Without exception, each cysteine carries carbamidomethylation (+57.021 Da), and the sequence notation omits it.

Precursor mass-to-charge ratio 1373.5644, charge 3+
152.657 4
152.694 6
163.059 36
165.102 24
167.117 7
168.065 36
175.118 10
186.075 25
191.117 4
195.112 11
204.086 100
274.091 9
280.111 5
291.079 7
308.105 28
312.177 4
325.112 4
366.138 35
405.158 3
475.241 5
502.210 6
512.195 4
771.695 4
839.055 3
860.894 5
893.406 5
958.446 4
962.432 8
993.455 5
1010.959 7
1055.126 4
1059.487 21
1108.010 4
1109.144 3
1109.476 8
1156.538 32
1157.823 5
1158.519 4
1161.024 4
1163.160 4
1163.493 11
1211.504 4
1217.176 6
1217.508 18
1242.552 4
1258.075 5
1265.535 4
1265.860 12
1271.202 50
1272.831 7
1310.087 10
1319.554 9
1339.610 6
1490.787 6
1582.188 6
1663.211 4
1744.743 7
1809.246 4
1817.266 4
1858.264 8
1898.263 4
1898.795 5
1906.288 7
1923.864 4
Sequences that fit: not identified

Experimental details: Proteins digested either in solution (ISD) or by protein aggregation capture (PAC); optional plasma pretreatments coded SMSC and RPR; LC-MS/MS proteomics. The proteins underwent trypsin digestion. Peptides were fragmented with HCD.